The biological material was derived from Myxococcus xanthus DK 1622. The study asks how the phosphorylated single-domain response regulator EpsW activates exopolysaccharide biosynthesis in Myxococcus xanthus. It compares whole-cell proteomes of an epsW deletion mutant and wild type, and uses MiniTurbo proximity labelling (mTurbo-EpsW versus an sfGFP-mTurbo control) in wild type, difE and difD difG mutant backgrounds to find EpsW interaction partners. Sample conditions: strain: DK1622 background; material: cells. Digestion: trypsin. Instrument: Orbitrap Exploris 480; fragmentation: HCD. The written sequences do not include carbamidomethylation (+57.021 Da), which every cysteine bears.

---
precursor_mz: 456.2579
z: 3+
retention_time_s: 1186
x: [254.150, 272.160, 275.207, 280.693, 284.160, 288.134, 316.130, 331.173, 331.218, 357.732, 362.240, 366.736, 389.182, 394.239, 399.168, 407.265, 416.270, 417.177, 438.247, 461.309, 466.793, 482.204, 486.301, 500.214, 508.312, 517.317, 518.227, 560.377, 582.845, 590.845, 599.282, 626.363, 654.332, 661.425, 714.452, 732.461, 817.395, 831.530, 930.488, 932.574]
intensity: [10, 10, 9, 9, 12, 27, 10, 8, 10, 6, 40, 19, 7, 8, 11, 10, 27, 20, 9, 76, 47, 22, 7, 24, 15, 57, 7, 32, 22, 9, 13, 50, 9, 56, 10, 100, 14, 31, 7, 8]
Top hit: EGFTTVATVVSKK
Reliability: 99%
Other possibilities: -
Formula: C61H103N15O20; Error: +1.1 ppm; Explained intensity: 72%; Bond coverage: 10 of 12; Order not fixed by the main ion series: E1-G2
Fragment annotation: {"TVA-H2O internal": 254.150, "TVA internal": 272.160, "y(2)": 275.207, "y(5)++": 280.693, "b(3)-H2O": 316.130, "y(6)++": 331.218, "y(7)-H2O++": 357.732, "y(3)": 362.240, "y(7)++": 366.736, "y(11)+++": 394.239, "y(8)-H2O++": 407.265, "y(8)++": 416.270, "b(4)-H2O": 417.177, "y(4)": 461.309, "y(9)++": 466.793, "y(10)-H2O++": 508.312, "y(10)++": 517.317, "b(5)-H2O": 518.227, "y(5)": 560.377, "y(11)++": 590.845, "y(6)": 661.425, "y(7)-H2O": 714.452, "y(7)": 732.461, "y(8)": 831.530, "y(9)": 932.574}